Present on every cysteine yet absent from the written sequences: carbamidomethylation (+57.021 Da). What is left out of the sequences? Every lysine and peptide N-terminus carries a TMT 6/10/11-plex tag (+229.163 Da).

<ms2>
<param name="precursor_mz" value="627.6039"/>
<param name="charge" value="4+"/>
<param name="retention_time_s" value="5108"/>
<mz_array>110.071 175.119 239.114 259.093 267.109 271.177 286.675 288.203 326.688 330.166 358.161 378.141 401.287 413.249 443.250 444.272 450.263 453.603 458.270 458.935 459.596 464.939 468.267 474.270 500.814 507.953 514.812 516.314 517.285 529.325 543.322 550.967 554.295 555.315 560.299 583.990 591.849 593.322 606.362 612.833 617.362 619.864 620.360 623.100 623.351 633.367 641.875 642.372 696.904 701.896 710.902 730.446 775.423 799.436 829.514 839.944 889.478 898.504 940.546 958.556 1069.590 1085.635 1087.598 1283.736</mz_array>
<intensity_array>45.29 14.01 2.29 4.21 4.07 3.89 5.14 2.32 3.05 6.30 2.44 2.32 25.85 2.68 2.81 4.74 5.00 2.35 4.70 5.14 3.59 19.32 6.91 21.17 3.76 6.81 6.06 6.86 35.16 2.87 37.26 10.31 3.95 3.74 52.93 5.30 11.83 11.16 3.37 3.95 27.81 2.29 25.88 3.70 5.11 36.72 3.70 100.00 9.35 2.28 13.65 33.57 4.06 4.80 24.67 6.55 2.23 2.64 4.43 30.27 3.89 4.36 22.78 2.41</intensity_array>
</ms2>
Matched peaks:
175.12 y(1)+
288.20 y(2)+
401.29 y(3)+
516.31 y(4)+
617.36 y(5)+
730.45 y(6)+
829.51 y(7)+
958.56 y(8)+
1087.60 y(9)+
612.83 y(10)++
286.68 b(3)++
458.27 b(6)++
514.81 b(7)++
1085.64 b(8)+
543.32 b(8)++
591.85 b(9)++
1283.74 b(10)+
642.37 b(10)++
710.90 b(11)++
474.27 b(11)+++
775.42 b(12)++
517.29 b(12)+++
839.94 b(13)++
560.30 b(13)+++
889.48 b(14)++
593.32 b(14)+++
271.18 y(2)-NH3+
940.55 y(8)-H2O+
1069.59 y(9)-H2O+
555.32 b(3)-NH3+
326.69 b(4)-NH3++
799.44 b(5)-NH3+
898.50 b(6)-NH3+
633.37 b(10)-H2O++
701.90 b(11)-H2O++
623.10 parent-H2O++++
623.35 parent-NH3++++
239.11 internal-TH
259.09 internal-EE
267.11 internal-HE
330.17 internal-ITD
358.16 internal-EEV
443.25 internal-EVIT
110.07 imm H
Best candidate: GERPFVLGPTHEEVITDLIR
Estimated probability: 99%
Mods: only the fixed ones
Elemental formula: C110[13C]4H184N29[15N]O33
Error: +4.7 ppm
Share of listed intensity explained: 83%
Cleavages seen: 15 of 19
Protein match: Proline--tRNA ligase (proS, Q8X8W2)
Protein's organism: Escherichia coli
Precursor neutral mass: 2506.386 Da
Stretches of unproven order: G1-R3, P4-V6

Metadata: The analysed material came from Escherichia coli. Conditions of this sample: strain: DH5-alpha; material: cell lysate digest; medium: LB broth. Protein cleavage by trypsin. Measured on Orbitrap Fusion (HCD).